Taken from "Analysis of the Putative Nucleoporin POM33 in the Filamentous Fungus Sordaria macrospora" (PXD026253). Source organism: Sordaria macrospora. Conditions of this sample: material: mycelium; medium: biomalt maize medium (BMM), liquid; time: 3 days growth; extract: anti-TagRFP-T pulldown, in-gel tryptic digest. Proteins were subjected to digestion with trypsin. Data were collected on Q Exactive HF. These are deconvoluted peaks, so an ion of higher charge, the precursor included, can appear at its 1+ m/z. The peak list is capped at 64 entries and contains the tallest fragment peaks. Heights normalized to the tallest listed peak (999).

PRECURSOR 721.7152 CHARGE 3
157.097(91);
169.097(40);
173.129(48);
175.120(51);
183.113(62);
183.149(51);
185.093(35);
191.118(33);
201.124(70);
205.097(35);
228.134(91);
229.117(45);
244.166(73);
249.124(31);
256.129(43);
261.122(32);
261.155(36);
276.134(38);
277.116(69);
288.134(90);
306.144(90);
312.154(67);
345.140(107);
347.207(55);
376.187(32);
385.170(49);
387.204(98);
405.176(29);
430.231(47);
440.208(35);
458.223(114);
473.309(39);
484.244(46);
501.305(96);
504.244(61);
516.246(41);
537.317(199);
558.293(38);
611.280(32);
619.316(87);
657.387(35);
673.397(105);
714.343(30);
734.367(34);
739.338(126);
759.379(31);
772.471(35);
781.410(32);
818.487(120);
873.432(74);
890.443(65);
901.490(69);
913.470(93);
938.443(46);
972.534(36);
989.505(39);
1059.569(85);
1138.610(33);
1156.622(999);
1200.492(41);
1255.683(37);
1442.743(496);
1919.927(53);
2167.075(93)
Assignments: 244.17 is y2 +PK, 473.31 is y4 +TK, 901.49 is y8, 972.53 is y9 +A, 1059.57 is y10 +S, 1156.62 is y11 +P, 1255.68 is y12 +V, 157.10 is b2 +VG, 228.13 is b3 +A, 504.24 is b5 +FE, 1138.61 is y11-H2O, 890.44 is b9-H2O, 989.51 is b10-H2O, 256.13 is PSA internal, 276.13 is GAF internal, 288.13 is GFT-H2O internal, 306.14 is GFT internal, 376.19 is FEV internal, 385.17 is PSAE internal, 405.18 is GAFE internal, 430.23 is AETK internal, 484.24 is PSAEV internal
Candidate: VGAFEVGFTVPSAEVAETKPK
Posterior probability: 99%
Could also be: none found
Chemical formula: C99H155N23O31
Calculated monoisotopic mass: 2162.1259 Da
Intensity explained: 42%
Protein: NADH-ubiquinone oxidoreductase 78 kDa subunit, mitochondrial (SMACR_02450, A0A8S8ZSA0)
Protein positions: 529-549
Protein's organism: Sordaria macrospora
Order not shown by the fragments: V1-G2, F4-E5, V6-T9, E14-E17, T18-K19, P20-K21